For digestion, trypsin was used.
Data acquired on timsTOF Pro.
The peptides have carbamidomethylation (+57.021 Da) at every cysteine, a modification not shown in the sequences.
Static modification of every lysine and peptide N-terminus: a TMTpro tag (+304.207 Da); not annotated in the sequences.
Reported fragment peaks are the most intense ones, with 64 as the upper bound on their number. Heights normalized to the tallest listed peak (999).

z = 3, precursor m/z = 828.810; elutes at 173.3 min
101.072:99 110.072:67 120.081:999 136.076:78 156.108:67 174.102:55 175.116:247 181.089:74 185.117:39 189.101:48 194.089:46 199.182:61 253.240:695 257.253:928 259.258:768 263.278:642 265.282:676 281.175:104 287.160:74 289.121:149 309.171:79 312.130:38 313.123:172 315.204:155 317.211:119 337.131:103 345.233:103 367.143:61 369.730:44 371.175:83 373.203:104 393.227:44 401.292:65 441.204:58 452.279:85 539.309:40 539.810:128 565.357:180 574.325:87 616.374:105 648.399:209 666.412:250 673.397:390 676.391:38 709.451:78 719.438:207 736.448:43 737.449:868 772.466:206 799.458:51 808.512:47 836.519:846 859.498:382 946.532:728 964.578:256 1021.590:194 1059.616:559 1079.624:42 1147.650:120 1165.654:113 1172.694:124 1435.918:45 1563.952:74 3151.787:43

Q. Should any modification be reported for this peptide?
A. No.

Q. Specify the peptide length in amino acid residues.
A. Peptide length = 21 residues.

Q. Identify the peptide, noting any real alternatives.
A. FLTAVQGGSFILSSVGSQLIR (confidence 0.99)

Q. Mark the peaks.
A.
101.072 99 imm Q
110.072 67 ?
120.081 999 imm F
136.076 78 ?
156.108 67 ?
174.102 55 ?
175.116 247 y1
181.089 74 ?
185.117 39 ?
189.101 48 ?
194.089 46 ?
199.182 61 ?
253.240 695 ?
257.253 928 ?
259.258 768 ?
263.278 642 ?
265.282 676 ?
281.175 104 ?
287.160 74 ?
289.121 149 ?
309.171 79 ?
312.130 38 ?
313.123 172 ?
315.204 155 ?
317.211 119 ?
337.131 103 ?
345.233 103 ?
367.143 61 ?
369.730 44 ?
371.175 83 ?
373.203 104 ?
393.227 44 ?
401.292 65 y3
441.204 58 ?
452.279 85 b1
539.309 40 ?
539.810 128 ?
565.357 180 b2
574.325 87 ?
616.374 105 y5
648.399 209 b3-H2O
666.412 250 b3
673.397 390 y6
676.391 38 ?
709.451 78 a4
719.438 207 b4-H2O
736.448 43 ?
737.449 868 b4
772.466 206 y7
799.458 51 ?
808.512 47 ?
836.519 846 b5
859.498 382 y8
946.532 728 y9
964.578 256 b6
1021.590 194 b7
1059.616 559 y10
1079.624 42 ?
1147.650 120 b9-H2O
1165.654 113 b9
1172.694 124 y11
1435.918 45 ?
1563.952 74 ?
3151.787 43 ?

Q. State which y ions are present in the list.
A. y1, y3, y5, y6, y7, y8, y9, y10 and y11.